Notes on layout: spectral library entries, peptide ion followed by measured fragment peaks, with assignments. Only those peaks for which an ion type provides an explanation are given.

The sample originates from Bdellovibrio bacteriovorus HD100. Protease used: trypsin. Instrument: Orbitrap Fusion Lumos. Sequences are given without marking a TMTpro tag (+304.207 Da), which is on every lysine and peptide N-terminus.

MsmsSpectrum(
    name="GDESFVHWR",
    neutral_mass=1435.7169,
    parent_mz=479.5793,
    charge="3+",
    mass_to_charge=[110.0710, 120.0804, 175.1185, 237.1341, 249.6315, 296.1490, 299.1662, 324.1444, 344.1705, 361.1974, 362.2351, 384.2029, 463.2194, 477.2614, 481.2292, 498.2556, 578.3082, 580.2968, 597.3237, 606.3037, 665.3404, 675.3252, 693.3355, 727.3676, 744.3917, 812.4076, 822.3923, 831.4232, 840.4026, 911.4708, 939.4703, 942.4543, 960.4649, 1075.4952],
    intensity=[23, 56, 24, 8, 40, 6, 10, 10, 13, 54, 10, 5, 4, 68, 17, 100, 11, 5, 58, 55, 14, 36, 71, 2, 23, 18, 9, 21, 27, 2, 5, 2, 6, 4],
    label=["imm(H)", "imm(F)", "y1", "internal-VH", "y3²⁺", "internal-HW-CO", "y4²⁺", "internal-HW", "y2-NH3", "y2", "b1", "internal-FVH", "internal-ESFV", "b2", "y3-NH3", "y3", "a3", "y4-NH3", "y4", "b3", "a4", "b4-H2O", "b4", "y5-NH3", "y5", "a5", "b5-H2O", "y6", "b5", "a6", "b6", "y7-H2O", "y7", "y8"]
)
Confidence: high